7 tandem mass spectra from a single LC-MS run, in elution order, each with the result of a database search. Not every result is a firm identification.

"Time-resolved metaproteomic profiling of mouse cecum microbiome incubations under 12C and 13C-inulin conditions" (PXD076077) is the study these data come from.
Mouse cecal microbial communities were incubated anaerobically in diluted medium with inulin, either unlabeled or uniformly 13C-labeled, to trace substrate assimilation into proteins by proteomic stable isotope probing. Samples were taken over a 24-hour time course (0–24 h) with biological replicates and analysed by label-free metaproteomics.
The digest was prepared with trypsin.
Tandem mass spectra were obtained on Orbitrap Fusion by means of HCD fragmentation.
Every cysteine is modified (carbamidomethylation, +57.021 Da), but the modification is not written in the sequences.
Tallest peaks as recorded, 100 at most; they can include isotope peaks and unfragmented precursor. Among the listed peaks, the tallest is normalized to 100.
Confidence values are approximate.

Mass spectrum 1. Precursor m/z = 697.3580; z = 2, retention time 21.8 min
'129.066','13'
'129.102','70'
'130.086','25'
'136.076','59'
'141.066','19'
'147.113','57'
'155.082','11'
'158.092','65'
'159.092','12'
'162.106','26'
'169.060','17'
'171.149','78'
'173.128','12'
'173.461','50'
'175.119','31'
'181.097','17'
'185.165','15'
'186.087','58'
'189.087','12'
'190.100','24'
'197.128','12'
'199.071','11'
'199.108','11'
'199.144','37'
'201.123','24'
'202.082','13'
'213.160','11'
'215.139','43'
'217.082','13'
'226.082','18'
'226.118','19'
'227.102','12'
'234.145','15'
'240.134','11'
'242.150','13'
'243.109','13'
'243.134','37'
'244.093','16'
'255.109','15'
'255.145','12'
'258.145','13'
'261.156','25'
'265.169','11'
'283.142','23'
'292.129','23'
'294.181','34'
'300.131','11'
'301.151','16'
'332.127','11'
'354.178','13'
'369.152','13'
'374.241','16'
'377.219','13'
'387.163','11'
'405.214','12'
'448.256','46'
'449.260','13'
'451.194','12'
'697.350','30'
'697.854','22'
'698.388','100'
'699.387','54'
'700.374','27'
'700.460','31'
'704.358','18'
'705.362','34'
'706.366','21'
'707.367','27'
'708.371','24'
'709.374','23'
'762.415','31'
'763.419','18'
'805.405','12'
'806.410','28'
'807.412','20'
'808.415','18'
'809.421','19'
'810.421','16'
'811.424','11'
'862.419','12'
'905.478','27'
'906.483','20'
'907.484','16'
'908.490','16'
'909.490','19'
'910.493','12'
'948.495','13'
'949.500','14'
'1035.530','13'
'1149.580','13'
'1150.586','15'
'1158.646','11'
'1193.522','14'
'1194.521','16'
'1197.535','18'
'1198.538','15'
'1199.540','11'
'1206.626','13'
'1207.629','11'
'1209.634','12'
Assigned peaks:
* 129.102 = y1-18
* 130.086 = y1-17
* 147.113 = y1
* 159.092 = immonium W
* 215.139 = a2
* 243.134 = b2
* 294.181 = y2
* 448.256 = y4
* 449.260 = y4 isotope
* 762.415 = y7
* 763.419 = y7 isotope
* 948.495 = y8
* 949.500 = y8 isotope
* 1035.530 = y9
* 1149.580 = y10
* 1150.586 = y10 isotope
Call: IENSWGEKPGFK isolated at M+2 (0.99)
Elemental formula: C64H94N16O19
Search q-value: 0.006

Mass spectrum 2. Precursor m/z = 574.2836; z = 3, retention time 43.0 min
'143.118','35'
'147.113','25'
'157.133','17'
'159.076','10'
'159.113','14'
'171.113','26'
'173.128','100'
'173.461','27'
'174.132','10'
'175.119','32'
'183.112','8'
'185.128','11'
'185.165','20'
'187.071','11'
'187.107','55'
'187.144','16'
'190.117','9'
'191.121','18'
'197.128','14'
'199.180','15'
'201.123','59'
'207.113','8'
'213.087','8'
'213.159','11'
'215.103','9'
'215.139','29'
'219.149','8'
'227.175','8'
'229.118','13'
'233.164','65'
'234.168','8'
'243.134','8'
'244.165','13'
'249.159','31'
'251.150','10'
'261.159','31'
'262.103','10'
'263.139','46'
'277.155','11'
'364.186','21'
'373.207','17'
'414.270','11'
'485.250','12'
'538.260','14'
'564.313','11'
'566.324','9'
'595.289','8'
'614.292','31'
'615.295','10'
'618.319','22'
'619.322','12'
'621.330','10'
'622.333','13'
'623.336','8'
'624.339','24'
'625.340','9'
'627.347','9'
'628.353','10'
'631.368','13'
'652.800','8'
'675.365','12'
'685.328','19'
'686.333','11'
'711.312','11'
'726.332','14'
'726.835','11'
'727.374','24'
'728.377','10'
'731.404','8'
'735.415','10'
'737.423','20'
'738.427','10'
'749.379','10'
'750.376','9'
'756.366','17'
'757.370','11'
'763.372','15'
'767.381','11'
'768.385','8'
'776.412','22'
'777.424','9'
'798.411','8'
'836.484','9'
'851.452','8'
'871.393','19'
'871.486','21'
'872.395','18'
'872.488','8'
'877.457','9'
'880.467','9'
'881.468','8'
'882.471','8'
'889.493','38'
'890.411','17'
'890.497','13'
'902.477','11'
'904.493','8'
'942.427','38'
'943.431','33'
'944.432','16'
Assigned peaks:
* 143.118 = a2
* 147.113 = y1
* 171.113 = b2
* 187.107 = y3^2+
* 373.207 = y3
* 595.289 = y10^2+
* 652.800 = y11^2+
* 726.332 = y12^2+
* 726.835 = y12^2+ isotope
Call: VAVFDTAFHQTMPEK (0.50)

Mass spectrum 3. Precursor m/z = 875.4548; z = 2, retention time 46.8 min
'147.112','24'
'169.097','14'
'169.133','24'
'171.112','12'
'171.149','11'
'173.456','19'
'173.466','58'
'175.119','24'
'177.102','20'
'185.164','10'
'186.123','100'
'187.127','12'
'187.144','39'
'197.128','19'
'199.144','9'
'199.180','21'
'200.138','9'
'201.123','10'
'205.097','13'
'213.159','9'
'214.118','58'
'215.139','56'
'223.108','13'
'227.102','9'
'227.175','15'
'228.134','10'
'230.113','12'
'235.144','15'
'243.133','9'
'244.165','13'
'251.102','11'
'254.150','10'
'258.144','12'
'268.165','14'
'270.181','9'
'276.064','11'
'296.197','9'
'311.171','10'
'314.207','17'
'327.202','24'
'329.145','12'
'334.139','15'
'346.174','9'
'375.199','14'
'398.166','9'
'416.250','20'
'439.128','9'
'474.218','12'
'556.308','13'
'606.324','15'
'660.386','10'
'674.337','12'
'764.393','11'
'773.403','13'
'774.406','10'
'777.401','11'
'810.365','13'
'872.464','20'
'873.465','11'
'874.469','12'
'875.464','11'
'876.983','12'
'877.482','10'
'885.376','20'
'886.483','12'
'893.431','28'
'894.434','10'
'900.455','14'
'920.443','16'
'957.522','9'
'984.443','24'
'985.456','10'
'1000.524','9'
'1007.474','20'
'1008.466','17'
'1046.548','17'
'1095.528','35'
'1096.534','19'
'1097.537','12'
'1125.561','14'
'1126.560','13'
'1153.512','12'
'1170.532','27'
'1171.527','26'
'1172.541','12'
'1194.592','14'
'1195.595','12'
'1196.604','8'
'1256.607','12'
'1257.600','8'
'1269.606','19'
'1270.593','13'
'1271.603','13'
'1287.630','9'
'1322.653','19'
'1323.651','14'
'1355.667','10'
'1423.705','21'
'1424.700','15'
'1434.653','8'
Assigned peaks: none
Call: unidentified

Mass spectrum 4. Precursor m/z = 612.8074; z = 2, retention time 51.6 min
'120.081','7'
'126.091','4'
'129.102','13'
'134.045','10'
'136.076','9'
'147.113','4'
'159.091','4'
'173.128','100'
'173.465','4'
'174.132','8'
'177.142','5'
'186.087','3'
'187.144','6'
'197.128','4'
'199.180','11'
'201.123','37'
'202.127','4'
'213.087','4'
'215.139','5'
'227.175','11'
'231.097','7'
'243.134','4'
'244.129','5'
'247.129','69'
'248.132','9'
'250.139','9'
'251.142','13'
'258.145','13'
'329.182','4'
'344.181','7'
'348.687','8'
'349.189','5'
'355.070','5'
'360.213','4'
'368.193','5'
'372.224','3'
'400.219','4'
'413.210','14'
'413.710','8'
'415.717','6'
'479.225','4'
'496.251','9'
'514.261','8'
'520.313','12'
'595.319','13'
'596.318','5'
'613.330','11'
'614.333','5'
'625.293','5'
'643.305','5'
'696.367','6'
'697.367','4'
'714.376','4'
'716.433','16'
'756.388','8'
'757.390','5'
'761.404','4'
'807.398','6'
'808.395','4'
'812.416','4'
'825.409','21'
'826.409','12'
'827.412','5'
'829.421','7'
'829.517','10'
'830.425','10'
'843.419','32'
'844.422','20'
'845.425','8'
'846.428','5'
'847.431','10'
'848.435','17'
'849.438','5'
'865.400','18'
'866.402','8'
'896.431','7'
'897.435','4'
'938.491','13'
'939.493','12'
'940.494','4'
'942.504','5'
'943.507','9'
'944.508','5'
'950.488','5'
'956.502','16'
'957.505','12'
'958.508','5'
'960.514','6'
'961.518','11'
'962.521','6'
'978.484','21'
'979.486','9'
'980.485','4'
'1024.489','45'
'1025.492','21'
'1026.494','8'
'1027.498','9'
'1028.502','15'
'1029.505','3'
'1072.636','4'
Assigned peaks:
* 134.045 = y1
* 173.128 = a2
* 174.132 = a2 isotope
* 186.087 = internal GQ
* 199.180 = internal IL-28
* 201.123 = b2
* 202.127 = b2 isotope
* 227.175 = internal IL
* 247.129 = y2
* 248.132 = y2 isotope
* 258.145 = b3
* 329.182 = b4
* 360.213 = y3
* 368.193 = b5-18
* 496.251 = b6-18
* 514.261 = b6
* 595.319 = b7-18
* 596.318 = b7-18 isotope
* 696.367 = b8-18
* 697.367 = b8-18 isotope
* 714.376 = b8
* 865.400 = b9
* 866.402 = b9 isotope
* 896.431 = y8
* 897.435 = y8 isotope
* 950.488 = a10
* 978.484 = b10
* 979.486 = b10 isotope
* 980.485 = b10 2nd isotope
* 1024.489 = y10
* 1025.492 = y10 isotope
* 1026.494 = y10 2nd isotope
* 1027.498 = y10 3rd isotope
Call: TVGAGQVTEILD and a sodium ion in place of a proton (+21.982 Da), position not fixed by the fragments (0.85)

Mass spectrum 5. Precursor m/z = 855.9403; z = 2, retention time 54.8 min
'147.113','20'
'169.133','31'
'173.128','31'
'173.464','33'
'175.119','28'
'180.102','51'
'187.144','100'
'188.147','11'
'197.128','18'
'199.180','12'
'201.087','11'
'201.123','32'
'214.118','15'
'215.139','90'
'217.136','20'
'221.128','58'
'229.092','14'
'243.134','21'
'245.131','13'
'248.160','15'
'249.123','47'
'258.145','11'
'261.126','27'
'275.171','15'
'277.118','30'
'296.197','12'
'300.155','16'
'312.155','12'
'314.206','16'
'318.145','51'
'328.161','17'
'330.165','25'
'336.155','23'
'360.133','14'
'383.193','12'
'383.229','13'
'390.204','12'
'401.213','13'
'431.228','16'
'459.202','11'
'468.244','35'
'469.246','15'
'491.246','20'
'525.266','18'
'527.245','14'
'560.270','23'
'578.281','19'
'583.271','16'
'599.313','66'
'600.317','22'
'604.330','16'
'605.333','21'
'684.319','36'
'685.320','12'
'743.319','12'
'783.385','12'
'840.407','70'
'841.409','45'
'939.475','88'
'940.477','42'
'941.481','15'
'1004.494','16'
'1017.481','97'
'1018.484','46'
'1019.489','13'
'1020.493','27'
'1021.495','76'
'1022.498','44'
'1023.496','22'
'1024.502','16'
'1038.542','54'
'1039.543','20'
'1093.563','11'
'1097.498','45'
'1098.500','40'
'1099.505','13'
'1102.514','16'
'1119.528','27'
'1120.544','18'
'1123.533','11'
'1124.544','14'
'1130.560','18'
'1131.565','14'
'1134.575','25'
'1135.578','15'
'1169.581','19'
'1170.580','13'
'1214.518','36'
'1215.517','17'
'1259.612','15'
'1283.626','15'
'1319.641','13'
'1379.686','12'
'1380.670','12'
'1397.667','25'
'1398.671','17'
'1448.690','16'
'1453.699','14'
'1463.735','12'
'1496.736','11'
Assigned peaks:
* 147.113 = y1
* 221.128 = a2
* 249.123 = b2
* 258.145 = y2-17
* 275.171 = y2
* 312.155 = internal SIE-18
* 318.145 = b3-18
* 330.165 = internal SIE
* 336.155 = b3
* 431.228 = b4-18
* 491.246 = y4
* 527.245 = internal PTDNV
* 560.270 = b5-18
* 578.281 = b5
* 1004.494 = b9
* 1017.481 = y9
* 1018.484 = y9 isotope
* 1019.489 = y9 2nd isotope
* 1020.493 = y9 3rd isotope
* 1130.560 = y10
* 1131.565 = y10 isotope
* 1259.612 = y11
Call: TFSIEIPTDNVTDQK isolated at M+3 (0.90)
Elemental formula: C74H118N18O28
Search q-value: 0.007

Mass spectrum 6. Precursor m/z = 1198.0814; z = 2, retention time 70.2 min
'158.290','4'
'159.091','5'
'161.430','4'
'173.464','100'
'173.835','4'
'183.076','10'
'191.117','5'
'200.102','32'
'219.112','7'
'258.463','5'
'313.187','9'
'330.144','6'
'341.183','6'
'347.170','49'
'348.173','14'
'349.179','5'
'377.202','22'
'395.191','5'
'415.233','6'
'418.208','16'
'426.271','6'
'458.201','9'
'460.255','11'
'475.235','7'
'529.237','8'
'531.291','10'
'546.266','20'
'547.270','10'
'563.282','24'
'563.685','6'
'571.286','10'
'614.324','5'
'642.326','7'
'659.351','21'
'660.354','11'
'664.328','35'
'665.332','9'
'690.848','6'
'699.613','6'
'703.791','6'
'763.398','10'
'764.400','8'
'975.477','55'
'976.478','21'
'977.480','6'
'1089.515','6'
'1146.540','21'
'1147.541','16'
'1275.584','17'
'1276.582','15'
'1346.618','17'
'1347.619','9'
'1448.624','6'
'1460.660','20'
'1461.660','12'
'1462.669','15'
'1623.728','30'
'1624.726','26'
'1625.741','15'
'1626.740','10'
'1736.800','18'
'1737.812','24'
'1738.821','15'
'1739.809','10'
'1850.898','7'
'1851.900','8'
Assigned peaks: none
Call: unknown

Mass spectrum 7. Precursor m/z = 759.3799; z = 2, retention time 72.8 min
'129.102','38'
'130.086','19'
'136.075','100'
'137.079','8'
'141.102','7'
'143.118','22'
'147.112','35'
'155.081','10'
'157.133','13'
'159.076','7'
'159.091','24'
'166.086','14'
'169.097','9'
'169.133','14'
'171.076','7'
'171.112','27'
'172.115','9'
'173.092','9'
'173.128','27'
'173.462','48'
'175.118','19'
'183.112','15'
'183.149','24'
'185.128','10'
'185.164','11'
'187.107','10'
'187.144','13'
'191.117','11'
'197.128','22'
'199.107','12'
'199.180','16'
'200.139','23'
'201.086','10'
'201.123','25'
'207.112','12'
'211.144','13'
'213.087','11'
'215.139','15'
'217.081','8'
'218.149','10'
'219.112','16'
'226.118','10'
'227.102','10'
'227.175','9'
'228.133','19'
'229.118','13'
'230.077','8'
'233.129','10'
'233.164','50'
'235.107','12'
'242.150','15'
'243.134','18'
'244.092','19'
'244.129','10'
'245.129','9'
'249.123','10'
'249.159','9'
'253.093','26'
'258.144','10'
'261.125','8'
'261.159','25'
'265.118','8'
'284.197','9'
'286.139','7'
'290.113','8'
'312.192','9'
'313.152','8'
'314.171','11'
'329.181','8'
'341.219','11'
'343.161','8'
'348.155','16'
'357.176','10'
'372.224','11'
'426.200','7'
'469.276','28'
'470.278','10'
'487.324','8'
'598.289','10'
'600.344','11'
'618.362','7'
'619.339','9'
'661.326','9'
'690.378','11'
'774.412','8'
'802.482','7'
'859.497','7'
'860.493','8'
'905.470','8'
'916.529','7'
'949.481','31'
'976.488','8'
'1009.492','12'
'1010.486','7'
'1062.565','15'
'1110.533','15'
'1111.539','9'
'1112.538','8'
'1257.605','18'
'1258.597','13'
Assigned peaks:
* 129.102 = y1-18
* 130.086 = y1-17
* 136.075 = immonium Y
* 137.079 = immonium Y isotope
* 147.112 = y1
* 169.097 = b2-18
* 187.107 = b2
* 200.139 = y2-18
* 201.123 = y2-17
* 218.149 = y2
* 258.144 = b3
* 600.344 = b6
* 1257.605 = y10
* 1258.597 = y10 isotope
Call: VSAVRSYMEHHAK isolated at M+3 (0.35)